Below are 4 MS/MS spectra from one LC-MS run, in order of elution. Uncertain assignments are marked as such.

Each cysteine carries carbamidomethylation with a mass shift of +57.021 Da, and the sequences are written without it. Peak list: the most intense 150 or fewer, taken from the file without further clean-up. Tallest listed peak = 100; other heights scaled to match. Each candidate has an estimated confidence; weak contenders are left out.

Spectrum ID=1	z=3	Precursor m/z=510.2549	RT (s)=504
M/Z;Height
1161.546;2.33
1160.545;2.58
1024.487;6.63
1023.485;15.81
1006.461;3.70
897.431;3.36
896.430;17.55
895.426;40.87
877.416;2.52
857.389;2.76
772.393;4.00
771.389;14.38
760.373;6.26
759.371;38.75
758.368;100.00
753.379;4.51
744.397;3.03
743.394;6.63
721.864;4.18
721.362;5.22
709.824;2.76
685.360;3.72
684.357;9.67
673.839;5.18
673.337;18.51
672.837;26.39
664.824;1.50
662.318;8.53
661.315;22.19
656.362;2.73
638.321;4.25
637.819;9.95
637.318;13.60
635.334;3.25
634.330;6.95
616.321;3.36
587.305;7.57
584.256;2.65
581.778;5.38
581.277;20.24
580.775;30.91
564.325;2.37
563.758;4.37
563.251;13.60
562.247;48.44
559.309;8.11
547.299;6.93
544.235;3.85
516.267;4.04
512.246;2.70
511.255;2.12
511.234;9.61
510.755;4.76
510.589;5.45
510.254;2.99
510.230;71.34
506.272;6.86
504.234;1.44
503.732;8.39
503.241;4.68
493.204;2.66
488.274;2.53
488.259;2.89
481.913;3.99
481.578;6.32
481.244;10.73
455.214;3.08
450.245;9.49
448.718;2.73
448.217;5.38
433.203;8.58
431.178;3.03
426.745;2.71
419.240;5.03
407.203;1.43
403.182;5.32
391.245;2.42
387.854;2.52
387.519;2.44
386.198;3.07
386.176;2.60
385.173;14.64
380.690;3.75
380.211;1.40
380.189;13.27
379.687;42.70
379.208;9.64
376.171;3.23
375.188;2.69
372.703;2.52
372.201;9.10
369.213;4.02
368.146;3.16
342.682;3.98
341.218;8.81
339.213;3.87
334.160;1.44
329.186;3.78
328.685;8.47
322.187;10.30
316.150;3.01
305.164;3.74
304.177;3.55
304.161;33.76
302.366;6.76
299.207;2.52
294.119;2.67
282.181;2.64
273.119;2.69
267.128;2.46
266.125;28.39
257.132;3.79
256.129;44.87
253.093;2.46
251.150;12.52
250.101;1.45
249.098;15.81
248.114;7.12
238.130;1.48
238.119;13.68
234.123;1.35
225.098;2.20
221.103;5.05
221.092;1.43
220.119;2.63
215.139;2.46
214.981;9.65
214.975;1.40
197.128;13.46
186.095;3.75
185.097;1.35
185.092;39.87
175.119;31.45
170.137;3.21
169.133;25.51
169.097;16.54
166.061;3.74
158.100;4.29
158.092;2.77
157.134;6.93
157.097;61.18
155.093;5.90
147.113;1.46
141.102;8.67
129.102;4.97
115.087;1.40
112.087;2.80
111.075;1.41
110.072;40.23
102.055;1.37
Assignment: SPAIHQHPVEEER
P(correct): 0.99
Modifications: none; Matched intensity: 79%; Cleavages seen: 12 of 12
Interpreted peaks: E immonium at 102.06, H immonium at 110.07, H immonium M+1 at 111.08, R-NH3 immonium at 112.09, PA-CO internal at 141.10, a2 at 157.10, y1-NH3 at 158.09, a2 M+1 at 158.10, PA internal at 169.10, PV-CO internal at 169.13, PV-CO internal M+1 at 170.14, y1 at 175.12, b2 at 185.09, b2 M+1 at 186.10, PV internal at 197.13, b3-H2O at 238.12, HQ-CO internal at 238.13, IH internal at 251.15, b3 at 256.13, b3 M+1 at 257.13, HQ internal at 266.13, HQ internal M+1 at 267.13, PAI internal at 282.18, y2 at 304.16, y2 M+1 at 305.16, AIH internal at 322.19, a4 at 341.22, b4 at 369.21, IHQ internal at 379.21, y6 2+ at 379.69, y6 2+ M+1 at 380.19, IHQ internal M+1 at 380.21, y6 2+ M+2 at 380.69, b7 2+ at 386.20, HQH internal at 403.18, PAIH internal at 419.24, y3 at 433.20, y7 2+ at 448.22, y7 2+ M+1 at 448.72, AIHQ internal at 450.25, PVEE internal at 455.21, y12 3+ at 481.24, y12 3+ M+1 at 481.58, y12 3+ M+2 at 481.91, b5-H2O at 488.26, y8-H2O 2+ at 503.24, y8-NH3 2+ at 503.73, y8-NH3 2+ M+1 at 504.23, b5 at 506.27, prec 3+ at 510.25, prec 3+ M+1 at 510.59, y8 2+ at 512.25, IHQH internal at 516.27, y4-H2O at 544.24, PAIHQ internal at 547.30, y4 at 562.25, y4 M+1 at 563.25, y9 2+ at 580.78, y9 2+ M+1 at 581.28, y9 2+ M+2 at 581.78, PVEEE internal at 584.26, b6-H2O at 616.32, b6 at 634.33, b6 M+1 at 635.33, y10 2+ at 637.32, y10 2+ M+1 at 637.82, y10 2+ M+2 at 638.32, y5 at 661.32, y5 M+1 at 662.32, y11 2+ at 672.84, y11 2+ M+1 at 673.34, y11 2+ M+2 at 673.84, PAIHQH internal at 684.36, PAIHQH internal M+1 at 685.36, y12 2+ at 721.36, y12 2+ M+1 at 721.86, a7 at 743.39, a7 M+1 at 744.40, b7-H2O at 753.38, y6 at 758.37, y6 M+1 at 759.37, y6 M+2 at 760.37, b7 at 771.39, b7 M+1 at 772.39, y7-H2O at 877.42, y7 at 895.43, y7 M+1 at 896.43, y7 M+2 at 897.43, y8-NH3 at 1006.46, y8 at 1023.49, y8 M+1 at 1024.49, y9 at 1160.55, y9 M+1 at 1161.55

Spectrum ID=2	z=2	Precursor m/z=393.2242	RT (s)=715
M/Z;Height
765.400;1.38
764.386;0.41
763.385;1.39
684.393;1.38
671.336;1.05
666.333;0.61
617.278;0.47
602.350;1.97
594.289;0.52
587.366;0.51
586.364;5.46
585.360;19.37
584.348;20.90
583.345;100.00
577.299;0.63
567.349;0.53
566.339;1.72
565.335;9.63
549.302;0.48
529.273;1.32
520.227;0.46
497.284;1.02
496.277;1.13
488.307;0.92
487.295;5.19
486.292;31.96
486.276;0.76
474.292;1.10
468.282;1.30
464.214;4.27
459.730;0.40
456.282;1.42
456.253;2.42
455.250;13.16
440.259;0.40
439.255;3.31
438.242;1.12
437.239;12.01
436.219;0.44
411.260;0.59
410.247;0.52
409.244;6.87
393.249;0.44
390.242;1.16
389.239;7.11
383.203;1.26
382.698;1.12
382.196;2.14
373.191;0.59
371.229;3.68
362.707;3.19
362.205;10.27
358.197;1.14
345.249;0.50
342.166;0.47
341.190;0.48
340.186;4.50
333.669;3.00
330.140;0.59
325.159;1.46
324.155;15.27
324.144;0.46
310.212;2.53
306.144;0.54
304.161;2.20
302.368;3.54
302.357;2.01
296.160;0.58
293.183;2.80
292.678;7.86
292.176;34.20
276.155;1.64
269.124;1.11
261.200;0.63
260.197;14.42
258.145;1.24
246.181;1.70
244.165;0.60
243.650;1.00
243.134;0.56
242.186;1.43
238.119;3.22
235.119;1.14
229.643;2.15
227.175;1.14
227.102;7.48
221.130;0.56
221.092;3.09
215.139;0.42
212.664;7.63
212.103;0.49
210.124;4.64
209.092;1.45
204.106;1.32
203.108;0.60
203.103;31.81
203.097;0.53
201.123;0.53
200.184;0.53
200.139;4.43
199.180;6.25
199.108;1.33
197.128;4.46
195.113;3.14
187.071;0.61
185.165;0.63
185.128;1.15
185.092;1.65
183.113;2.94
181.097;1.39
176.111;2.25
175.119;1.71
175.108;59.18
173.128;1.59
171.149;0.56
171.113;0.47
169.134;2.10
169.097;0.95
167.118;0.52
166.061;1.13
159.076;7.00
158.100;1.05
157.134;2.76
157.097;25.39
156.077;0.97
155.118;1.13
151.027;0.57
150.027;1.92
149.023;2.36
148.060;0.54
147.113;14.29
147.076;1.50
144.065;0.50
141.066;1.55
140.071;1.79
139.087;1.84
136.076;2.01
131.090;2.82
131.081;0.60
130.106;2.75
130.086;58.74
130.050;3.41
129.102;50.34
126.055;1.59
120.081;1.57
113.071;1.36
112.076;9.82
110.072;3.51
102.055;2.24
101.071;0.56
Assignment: TTPPEIK
P(correct): 0.99
Modifications: none; Matched intensity: 68%; Cleavages seen: 6 of 6
Interpreted peaks: E immonium at 102.06, y1-H2O at 129.10, y1-NH3 at 130.09, y1-H2O M+1 at 130.11, y1-NH3 M+1 at 131.09, y1 at 147.11, PP-CO internal at 167.12, TP-CO internal at 171.11, a2 at 175.11, a2 M+1 at 176.11, TP-H2O internal at 181.10, b2-H2O at 185.09, PP internal at 195.11, TP internal at 199.11, b2 at 203.10, b2 M+1 at 204.11, PE-H2O internal at 209.09, EI-CO internal at 215.14, PE internal at 227.10, y2-H2O at 242.19, EI internal at 243.13, y4 2+ at 243.65, y2 at 260.20, y2 M+1 at 261.20, y5 2+ at 292.18, y5 2+ M+1 at 292.68, TPP internal at 296.16, PPE-H2O internal at 306.14, PPE internal at 324.16, PPE internal M+1 at 325.16, PEI internal at 340.19, PEI internal M+1 at 341.19, y3-H2O at 371.23, y3 at 389.24, y3 M+1 at 390.24, PPEI internal at 437.24, PPEI internal M+1 at 438.24, y4-H2O at 468.28, y4 at 486.29, y4 M+1 at 487.30, y5-H2O at 565.34, y5-H2O M+1 at 566.34, y5 at 583.35, y5 M+1 at 584.35, y6 at 684.39

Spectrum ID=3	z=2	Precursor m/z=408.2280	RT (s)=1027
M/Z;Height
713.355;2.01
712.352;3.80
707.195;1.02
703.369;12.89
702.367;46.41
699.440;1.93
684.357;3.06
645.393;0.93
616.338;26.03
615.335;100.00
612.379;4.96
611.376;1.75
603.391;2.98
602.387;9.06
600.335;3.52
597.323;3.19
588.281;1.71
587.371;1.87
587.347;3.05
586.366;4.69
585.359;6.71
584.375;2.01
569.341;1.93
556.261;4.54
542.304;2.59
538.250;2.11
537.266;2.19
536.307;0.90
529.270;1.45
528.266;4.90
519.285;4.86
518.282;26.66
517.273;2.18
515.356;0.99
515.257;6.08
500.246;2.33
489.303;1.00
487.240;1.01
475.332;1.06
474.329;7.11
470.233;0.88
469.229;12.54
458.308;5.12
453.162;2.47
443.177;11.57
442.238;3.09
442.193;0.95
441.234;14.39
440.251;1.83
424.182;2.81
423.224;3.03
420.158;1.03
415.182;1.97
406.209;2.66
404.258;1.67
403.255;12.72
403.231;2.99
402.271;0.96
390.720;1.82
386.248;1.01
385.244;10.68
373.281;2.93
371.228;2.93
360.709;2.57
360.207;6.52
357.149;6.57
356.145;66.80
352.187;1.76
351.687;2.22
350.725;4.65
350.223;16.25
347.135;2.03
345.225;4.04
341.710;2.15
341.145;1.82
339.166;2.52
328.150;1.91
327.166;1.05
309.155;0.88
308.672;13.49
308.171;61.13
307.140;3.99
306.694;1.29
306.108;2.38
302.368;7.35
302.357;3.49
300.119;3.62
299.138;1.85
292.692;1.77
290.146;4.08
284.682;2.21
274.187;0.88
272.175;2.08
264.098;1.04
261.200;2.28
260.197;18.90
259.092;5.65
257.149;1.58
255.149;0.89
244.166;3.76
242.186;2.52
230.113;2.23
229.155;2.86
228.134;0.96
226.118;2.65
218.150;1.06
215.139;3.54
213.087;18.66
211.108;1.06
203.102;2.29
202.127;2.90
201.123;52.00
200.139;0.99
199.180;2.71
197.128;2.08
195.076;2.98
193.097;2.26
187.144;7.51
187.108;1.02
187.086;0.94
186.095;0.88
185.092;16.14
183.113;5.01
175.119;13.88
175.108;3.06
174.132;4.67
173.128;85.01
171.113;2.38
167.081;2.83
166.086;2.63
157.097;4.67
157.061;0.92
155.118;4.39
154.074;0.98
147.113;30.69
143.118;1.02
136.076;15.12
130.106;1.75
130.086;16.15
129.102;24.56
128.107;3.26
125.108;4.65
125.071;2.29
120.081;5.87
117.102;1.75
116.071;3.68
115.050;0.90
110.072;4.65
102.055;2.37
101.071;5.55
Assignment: ISPDE[Methyl]IK
P(correct): 0.70
Competing matches: ISPEEIK (prob. 0.20)
More than one sequence is compatible with the scan.
Interpreted peaks (first sequence): y1-H2O at 129.10, y1-NH3 at 130.09, y1-H2O M+1 at 130.11, y1 at 147.11, SP-CO internal at 157.10, SP-H2O internal at 167.08, a2 at 173.13, a2 M+1 at 174.13, b2-H2O at 183.11, SP internal at 185.09, SP internal M+1 at 186.10, b2 at 201.12, b2 M+1 at 202.13, PD internal at 213.09, E[Methyl]I-CO internal at 229.16, y2-H2O at 242.19, E[Methyl]I internal at 257.15, DE[Methyl] internal at 259.09, y2 at 260.20, y2 M+1 at 261.20, SPD internal at 300.12, y5 2+ at 308.17, y5 2+ M+1 at 308.67, y6 2+ at 351.69, y6 2+ M+1 at 352.19, PDE[Methyl] internal at 356.15, PDE[Methyl] internal M+1 at 357.15, y3-H2O at 385.24, y3-H2O M+1 at 386.25, y3 at 403.26, y3 M+1 at 404.26, SPDE[Methyl] internal at 443.18, PDE[Methyl]I internal at 469.23, PDE[Methyl]I internal M+1 at 470.23, y4 at 518.28, y4 M+1 at 519.29, a5 at 528.27, a5 M+1 at 529.27, b5-H2O at 538.25, b5 at 556.26, y5-H2O at 597.32, y5 at 615.34, y5 M+1 at 616.34, y6-H2O at 684.36, y6 at 702.37, y6 M+1 at 703.37

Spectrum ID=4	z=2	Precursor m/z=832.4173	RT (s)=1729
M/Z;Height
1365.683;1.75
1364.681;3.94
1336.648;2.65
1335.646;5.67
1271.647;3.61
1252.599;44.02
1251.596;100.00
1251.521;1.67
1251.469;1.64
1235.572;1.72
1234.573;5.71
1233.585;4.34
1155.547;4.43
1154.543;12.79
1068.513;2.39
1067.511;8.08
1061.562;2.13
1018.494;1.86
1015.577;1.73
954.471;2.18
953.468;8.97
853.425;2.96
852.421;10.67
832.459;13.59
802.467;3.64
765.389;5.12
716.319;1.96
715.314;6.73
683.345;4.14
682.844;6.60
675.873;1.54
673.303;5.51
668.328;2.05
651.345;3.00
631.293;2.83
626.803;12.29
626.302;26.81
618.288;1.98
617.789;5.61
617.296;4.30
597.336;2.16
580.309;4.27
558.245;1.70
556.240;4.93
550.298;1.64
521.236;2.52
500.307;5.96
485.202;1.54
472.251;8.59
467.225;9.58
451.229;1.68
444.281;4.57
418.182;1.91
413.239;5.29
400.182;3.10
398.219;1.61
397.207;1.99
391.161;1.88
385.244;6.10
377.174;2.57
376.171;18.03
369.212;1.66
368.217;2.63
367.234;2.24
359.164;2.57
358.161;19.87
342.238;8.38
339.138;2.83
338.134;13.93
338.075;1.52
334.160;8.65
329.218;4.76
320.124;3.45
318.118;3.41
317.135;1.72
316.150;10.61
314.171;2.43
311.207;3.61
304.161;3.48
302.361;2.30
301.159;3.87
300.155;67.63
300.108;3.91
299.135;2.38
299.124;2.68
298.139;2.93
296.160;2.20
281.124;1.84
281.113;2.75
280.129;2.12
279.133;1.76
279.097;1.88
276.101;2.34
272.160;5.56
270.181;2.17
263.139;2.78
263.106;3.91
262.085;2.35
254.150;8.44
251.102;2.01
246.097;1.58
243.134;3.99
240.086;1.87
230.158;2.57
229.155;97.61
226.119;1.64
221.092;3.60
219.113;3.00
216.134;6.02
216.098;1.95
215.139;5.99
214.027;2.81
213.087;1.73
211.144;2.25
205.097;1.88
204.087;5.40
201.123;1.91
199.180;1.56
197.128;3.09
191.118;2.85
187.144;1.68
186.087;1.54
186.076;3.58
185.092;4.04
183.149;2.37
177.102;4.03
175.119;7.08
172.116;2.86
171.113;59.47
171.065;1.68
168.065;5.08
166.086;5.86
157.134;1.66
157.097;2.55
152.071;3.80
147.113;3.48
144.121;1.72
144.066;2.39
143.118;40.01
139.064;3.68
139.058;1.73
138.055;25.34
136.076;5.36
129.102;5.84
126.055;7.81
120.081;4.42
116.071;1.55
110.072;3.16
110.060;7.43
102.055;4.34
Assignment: GIELPSNTSNAIYQ[Deamidated]R
P(correct): 0.99
Modifications: deamidation on Q14; Matched intensity: 52%; Cleavages seen: 13 of 14
Interpreted peaks: E immonium at 102.06, Y immonium at 136.08, a2 at 143.12, a2 M+1 at 144.12, PS-CO internal at 157.10, b2 at 171.11, b2 M+1 at 172.12, y1 at 175.12, LP-CO internal at 183.15, PS internal at 185.09, NA internal at 186.09, LP internal at 211.14, IE-CO internal at 215.14, NT internal at 216.10, IE internal at 243.13, a3 at 272.16, PSN-H2O internal at 281.12, PSN internal at 299.14, b3 at 300.16, b3 M+1 at 301.16, y2 at 304.16, a4 at 385.24, PSNT internal at 400.18, b4 at 413.24, y3 at 467.23, y4 at 580.31, y11-H2O 2+ at 617.30, y11-NH3 2+ at 617.79, y11-NH3 2+ M+1 at 618.29, y11 2+ at 626.30, y11 2+ M+1 at 626.80, y5 at 651.35, y12 2+ at 682.84, y12 2+ M+1 at 683.35, y6 at 765.39, y7 at 852.42, y7 M+1 at 853.43, y8 at 953.47, y8 M+1 at 954.47, y9 at 1067.51, y9 M+1 at 1068.51, y10 at 1154.54, y10 M+1 at 1155.55, y11-H2O at 1233.59, y11-NH3 at 1234.57, y11-NH3 M+1 at 1235.57, y11 at 1251.60, y11 M+1 at 1252.60, y12 at 1364.68, y12 M+1 at 1365.68

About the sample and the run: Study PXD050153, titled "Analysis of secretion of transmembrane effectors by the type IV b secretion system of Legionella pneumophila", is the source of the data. Biological source: Legionella pneumophila. The digestion used trypsin. Instrument used: Q Exactive. Fragmentation used: HCD.